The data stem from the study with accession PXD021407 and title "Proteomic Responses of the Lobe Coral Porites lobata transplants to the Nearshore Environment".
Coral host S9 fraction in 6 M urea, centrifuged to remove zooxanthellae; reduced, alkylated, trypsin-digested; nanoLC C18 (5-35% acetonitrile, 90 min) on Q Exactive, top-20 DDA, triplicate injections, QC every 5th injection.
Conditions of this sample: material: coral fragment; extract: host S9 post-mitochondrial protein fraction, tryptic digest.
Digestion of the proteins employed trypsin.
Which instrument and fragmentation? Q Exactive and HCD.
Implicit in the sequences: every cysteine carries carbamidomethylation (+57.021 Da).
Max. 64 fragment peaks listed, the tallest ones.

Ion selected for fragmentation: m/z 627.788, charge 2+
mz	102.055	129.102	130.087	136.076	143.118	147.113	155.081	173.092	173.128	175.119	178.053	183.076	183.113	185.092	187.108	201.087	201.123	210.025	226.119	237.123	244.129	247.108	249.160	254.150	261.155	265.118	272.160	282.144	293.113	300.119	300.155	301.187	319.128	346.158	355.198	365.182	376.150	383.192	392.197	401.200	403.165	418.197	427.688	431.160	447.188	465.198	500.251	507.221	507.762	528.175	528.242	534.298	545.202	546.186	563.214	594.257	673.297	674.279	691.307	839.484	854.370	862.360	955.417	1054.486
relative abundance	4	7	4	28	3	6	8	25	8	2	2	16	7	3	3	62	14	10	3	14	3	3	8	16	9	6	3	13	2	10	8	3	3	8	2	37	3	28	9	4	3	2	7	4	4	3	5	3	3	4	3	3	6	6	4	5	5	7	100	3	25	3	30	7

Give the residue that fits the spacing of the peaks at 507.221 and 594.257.
Subtraction gives 87.036, which matches the residue mass of serine (S) (87.032).

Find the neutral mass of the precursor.
The calculation (m/z − 1.00728) × 2 returns 1253.561 Da.

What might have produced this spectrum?
EAVTYPSDMNK
Conf.: very strong

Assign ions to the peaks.
ion	m/z
a1	102.055
y1-H2O	129.102
y1-NH3	130.087
imm. Y	136.076
y1	147.113
a2	173.092
internal VT-CO	173.128
b2-H2O	183.076
internal VT-H2O	183.113
internal PS	185.092
b2	201.087
internal VT	201.123
internal TY-CO	237.123
y2-NH3	244.129
internal TY-H2O	247.108
y2	261.155
internal TY	265.118
a3	272.160
b3-H2O	282.144
internal PSD	300.119
b3	300.155
y6^2	346.158
b4-H2O	383.192
y3	392.197
b4	401.200
y7^2	427.688
internal PSDM	431.160
y4	507.221
internal PSDMN	545.202
y5	594.257
y6-H2O	673.297
y6-NH3	674.279
y6	691.307
y7	854.370
y8	955.417
y9	1054.486